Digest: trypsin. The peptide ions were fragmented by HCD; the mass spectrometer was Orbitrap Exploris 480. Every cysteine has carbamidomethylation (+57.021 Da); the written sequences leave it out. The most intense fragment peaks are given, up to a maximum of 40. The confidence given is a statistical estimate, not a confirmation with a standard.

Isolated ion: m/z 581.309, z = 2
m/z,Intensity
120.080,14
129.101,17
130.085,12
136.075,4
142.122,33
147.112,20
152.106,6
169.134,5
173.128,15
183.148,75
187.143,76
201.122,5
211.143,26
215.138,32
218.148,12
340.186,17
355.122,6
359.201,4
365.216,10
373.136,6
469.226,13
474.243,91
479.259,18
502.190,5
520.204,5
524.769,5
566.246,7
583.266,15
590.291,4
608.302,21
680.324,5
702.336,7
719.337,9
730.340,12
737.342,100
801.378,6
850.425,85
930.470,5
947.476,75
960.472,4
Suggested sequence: ITPLEENFAK
Assignment confidence: firm
Modified residues: none
Bonds covered: 9 of 9
Residues whose order the peaks leave open: none
Matched peaks: 120.080 Imm-F | 129.101 y1-H2O | 130.085 y1-NH3 | 147.112 y1 | 183.148 int. PL-CO | 187.143 a2 | 201.122 y2-NH3 | 211.143 int. PL | 215.138 b2 | 218.148 y2 | 340.186 int. PLE | 355.122 int. EEN-H2O | 365.216 y3 | 373.136 int. EEN | 469.226 int. PLEE | 474.243 y8 2+ | 479.259 y4 | 520.204 int. EENF | 524.769 y9 2+ | 583.266 int. PLEEN | 590.291 y5-H2O | 608.302 y5 | 719.337 y6-H2O | 730.340 int. PLEENF | 737.342 y6 | 850.425 y7 | 947.476 y8